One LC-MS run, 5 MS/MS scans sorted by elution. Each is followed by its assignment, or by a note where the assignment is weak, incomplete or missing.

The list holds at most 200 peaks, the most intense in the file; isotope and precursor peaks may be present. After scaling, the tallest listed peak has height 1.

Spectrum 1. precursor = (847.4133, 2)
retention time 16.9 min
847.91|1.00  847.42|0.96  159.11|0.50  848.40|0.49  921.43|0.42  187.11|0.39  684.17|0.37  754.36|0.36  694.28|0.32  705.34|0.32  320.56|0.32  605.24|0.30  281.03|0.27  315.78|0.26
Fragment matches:
m/z 159.11: a2
m/z 187.11: b2
m/z 694.28: y6
m/z 754.36: y13++
m/z 847.42: precursor++
m/z 847.91: precursor++ iso1
ID: SVVTEEQKVESDSEK
Chance of being right: 0.60

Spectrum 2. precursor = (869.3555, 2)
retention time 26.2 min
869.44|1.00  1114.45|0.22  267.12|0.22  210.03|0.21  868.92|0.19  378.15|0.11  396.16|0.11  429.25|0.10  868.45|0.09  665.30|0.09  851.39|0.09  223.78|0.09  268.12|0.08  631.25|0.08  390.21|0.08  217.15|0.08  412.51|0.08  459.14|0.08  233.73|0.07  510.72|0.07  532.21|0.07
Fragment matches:
m/z 267.12: a2
m/z 378.15: b3-H2O
m/z 396.16: b3
m/z 1114.45: y9
ID: MYTVEYAMEDDNEK
Chance of being right: 0.60

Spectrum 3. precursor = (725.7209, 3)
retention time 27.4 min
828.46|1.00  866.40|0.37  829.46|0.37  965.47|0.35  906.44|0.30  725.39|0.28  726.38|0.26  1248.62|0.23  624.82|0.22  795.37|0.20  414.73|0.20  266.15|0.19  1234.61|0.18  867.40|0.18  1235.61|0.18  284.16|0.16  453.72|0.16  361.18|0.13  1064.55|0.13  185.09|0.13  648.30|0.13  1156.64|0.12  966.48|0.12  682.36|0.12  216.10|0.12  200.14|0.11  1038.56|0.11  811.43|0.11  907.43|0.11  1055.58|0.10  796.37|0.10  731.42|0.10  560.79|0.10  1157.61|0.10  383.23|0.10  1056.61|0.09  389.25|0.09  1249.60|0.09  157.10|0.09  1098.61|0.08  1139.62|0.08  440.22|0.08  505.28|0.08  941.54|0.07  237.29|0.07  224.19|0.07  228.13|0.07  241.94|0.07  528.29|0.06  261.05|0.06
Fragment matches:
m/z 200.14: internal NL-CO
m/z 216.10: internal TN
m/z 228.13: internal NL
m/z 361.18: b6++
m/z 389.25: y3
m/z 414.73: y7++
m/z 440.22: internal PNLD
m/z 453.72: b8++
m/z 528.29: y9++
m/z 560.79: b10++
m/z 731.42: y6
m/z 811.43: y7-NH3
m/z 828.46: y7
m/z 829.46: y7 iso1
m/z 906.44: b8
m/z 941.54: y8
m/z 1038.56: y9-NH3
m/z 1055.58: y9
m/z 1139.62: y10-NH3
m/z 1156.64: y10
m/z 1234.61: b11
m/z 1235.61: b11 iso1
ID: KDFTQTNALTNLPNLDNKK
Chance of being right: 0.90
Elemental formula: C94H155N27O32
Calculated mass: 2174.1331 Da
Error: +3.5 ppm
Share of listed intensity explained: 48%
Order taken from the database: K1-T6, N7-A8, N14-D16, N17-K19

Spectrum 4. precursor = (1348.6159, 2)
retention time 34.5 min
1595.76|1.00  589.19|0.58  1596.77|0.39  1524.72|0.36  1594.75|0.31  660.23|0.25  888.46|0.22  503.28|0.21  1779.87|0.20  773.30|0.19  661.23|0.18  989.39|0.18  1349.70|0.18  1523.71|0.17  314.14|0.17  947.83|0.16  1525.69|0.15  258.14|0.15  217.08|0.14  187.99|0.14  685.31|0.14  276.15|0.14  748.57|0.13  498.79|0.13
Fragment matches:
m/z 217.08: b2
m/z 258.14: y2-H2O
m/z 276.15: y2
m/z 314.14: internal PDT
m/z 503.28: y4
m/z 589.19: internal PDTC[+57.0215]D
m/z 660.23: internal PDTC[+57.0215]DA
m/z 661.23: internal PDTC[+57.0215]DA iso1
m/z 989.39: b9
m/z 1523.71: y13
m/z 1594.75: y14
ID: TDIPDTC[+57.0215]DAIATDC[+57.0215]FLNGNVNIEK
Chance of being right: 0.90
Elemental formula: C112H178N30O43S2
Calculated mass: 2695.2105 Da
Error: +2.5 ppm
Share of listed intensity explained: 42%
Order taken from the database: T1-D2, I3-A9, T12-V20, N21-I22, E23-K24

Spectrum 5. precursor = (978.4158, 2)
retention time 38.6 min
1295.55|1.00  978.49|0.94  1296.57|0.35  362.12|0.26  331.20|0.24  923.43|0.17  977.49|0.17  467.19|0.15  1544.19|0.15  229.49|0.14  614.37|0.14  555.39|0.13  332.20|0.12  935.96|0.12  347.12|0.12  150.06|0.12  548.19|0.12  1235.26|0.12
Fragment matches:
m/z 347.12: internal C[+57.0215]W
m/z 362.12: b3
m/z 548.19: b4
m/z 1295.55: y11
ID: SNC[+57.0215]WLPC[+57.0215]LFGSPC[+57.0215]SDR
Chance of being right: 0.60

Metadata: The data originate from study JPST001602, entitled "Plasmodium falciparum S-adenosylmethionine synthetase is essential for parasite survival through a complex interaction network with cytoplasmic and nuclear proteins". The study characterises S-adenosylmethionine synthetase (PfSAMS) of Plasmodium falciparum with a conditional knockdown and proximity-dependent biotin identification (BioID). Parasite lines expressing PfSAMS fused to GFP-BirA were biotin-labelled, and biotinylated proteins from schizonts or gametocytes were enriched on streptavidin and compared with controls to define the PfSAMS interaction network. Sample details: organism: Plasmodium falciparum; strain: NF54; extract: streptavidin pull-down of biotinylated proteins; method: nanoLC-MS/MS Orbitrap Exploris 480 DDA positive mode. Digestion: trypsin. Fragmentation | HCD.